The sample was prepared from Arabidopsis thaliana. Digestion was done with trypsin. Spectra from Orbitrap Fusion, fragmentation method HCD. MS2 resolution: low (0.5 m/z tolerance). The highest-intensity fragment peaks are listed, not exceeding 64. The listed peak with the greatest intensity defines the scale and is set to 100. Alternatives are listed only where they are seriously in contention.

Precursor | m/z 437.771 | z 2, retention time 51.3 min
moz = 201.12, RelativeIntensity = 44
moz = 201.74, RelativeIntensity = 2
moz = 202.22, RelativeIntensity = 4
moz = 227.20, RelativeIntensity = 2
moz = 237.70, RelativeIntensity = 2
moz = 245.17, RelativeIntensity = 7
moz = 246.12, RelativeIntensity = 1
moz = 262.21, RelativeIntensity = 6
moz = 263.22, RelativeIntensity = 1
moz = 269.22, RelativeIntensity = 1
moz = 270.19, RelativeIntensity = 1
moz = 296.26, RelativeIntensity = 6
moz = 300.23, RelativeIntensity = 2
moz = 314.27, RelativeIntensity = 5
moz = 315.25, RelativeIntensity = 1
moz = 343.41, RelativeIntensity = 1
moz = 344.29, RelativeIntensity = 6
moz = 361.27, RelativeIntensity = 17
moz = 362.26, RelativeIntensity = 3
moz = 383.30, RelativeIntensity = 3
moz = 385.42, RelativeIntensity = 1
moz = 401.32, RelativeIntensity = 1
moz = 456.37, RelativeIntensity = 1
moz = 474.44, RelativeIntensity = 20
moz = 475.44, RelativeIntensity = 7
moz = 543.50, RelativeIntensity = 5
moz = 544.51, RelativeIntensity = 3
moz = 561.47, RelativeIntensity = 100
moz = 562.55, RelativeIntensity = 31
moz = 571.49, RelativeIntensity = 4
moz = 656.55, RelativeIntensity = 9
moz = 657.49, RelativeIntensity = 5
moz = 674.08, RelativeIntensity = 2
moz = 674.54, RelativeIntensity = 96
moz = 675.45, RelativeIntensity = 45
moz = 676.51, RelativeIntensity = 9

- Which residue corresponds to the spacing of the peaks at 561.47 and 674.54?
  The gap comes to 113.07. The residue that fits is leucine or isoleucine (L/I), residue mass 113.08.

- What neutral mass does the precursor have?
  Evaluating 2 × (m/z − 1.00728) gives 873.527 Da.

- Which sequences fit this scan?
  SLLSIVSR (confidence 99%)

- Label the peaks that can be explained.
  * 201.12 = b2
* 245.17 = y2-NH3
* 262.21 = y2
* 296.26 = b3-H2O
* 314.27 = b3
* 344.29 = y3-NH3
* 361.27 = y3
* 362.26 = y3 isotope
* 383.30 = b4-H2O
* 474.44 = y4
* 475.44 = y4 isotope
* 543.50 = y5-H2O
* 561.47 = y5
* 562.55 = y5 isotope
* 656.55 = y6-H2O
* 674.54 = y6
* 675.45 = y6 isotope

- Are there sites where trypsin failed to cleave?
  Zero.

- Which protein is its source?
  ATP-dependent RNA helicase DEAH11, chloroplastic (At4g01020, P0CE10), residues 973 to 980 (other genes whose proteins hold it: 7).

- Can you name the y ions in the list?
  y2, y3, y4, y5 and y6.

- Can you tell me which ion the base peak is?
  The ion y5 accounts for m/z 561.47: the last 5 residues (SIVSR), charge 1+.